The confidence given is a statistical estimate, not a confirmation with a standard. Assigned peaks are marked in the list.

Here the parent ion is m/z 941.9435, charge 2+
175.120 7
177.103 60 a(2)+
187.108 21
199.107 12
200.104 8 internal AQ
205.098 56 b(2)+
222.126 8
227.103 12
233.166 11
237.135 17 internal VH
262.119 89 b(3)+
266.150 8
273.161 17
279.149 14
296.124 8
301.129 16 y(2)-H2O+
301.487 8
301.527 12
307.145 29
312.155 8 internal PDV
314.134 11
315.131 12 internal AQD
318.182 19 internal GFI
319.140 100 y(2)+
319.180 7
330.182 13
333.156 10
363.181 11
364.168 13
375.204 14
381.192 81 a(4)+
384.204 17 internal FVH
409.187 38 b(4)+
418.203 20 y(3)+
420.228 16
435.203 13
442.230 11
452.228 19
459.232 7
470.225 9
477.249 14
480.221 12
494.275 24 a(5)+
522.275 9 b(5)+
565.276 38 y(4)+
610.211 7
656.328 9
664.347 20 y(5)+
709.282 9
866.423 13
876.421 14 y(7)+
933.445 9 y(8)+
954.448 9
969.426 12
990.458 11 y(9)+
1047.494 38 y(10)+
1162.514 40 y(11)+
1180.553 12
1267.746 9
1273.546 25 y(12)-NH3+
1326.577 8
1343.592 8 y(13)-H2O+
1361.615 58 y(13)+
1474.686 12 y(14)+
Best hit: GFGFIAQDGGGPDVFVHY, high
Molecular formula: C89H119N21O25; Cleavages seen: 13 of 17; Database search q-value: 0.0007; Organism: Streptomyces peucetius; Precursor neutral mass: 1881.872 Da; Termini: one end was not made by the enzyme; Order taken from the database: G1-F2, A6-Q7, P12-D13, H17-Y18

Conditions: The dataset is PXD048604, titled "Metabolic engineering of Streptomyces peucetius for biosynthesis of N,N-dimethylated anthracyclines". Sample origin: Streptomyces peucetius subsp. caesius. Protease for the digest: trypsin. The instrument was Q Exactive HF, and the fragmentation method was HCD.